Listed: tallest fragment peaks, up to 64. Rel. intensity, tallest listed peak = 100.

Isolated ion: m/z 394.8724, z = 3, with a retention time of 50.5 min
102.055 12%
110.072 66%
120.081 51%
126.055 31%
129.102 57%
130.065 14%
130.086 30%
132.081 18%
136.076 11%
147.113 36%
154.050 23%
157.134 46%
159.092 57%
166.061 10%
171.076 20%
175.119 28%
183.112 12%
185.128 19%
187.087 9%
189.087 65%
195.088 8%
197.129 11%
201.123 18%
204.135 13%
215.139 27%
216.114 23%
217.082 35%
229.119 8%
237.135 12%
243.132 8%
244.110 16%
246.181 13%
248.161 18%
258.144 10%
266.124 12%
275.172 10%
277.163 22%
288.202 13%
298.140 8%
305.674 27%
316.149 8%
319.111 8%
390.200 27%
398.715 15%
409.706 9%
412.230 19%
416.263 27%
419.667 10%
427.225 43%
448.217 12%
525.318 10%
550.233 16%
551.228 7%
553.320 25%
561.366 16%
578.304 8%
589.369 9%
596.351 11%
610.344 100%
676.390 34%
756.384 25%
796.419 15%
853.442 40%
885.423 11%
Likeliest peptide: SEIGWGHQIR (99%)
Calculated mass: 1181.5942 Da
Precursor mass error: +1.0 ppm
Matched intensity: 50%
Cleavages seen: 8 of 9
Taxon: Helicobacter cinaedi
Order not fixed by the main ion series: S1-E2
Interpreted peaks: 175.119 = y1 | 288.202 = y2 | 416.263 = y3 | 553.320 = y4 | 277.163 = y4^2+ | 610.344 = y5 | 305.674 = y5^2+ | 796.419 = y6 | 398.715 = y6^2+ | 853.442 = y7 | 427.225 = y7^2+ | 217.082 = b2 | 390.200 = y6-NH3^2+ | 189.087 = a2 | 195.088 = internal GH | 215.139 = internal EI-CO | 216.114 = internal GW-CO | 243.132 = internal EI | 244.110 = internal GW | 266.124 = internal HQ | 102.055 = immonium E | 110.072 = immonium H | 159.092 = immonium W

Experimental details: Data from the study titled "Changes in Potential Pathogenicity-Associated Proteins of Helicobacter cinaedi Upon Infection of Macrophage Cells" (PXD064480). Taxonomy: Helicobacter cinaedi CCUG 18818 = ATCC BAA-847. Sample conditions: strain: ATCC BAA-847. The peptides result from digestion with trypsin. Instrument | Q Exactive HF.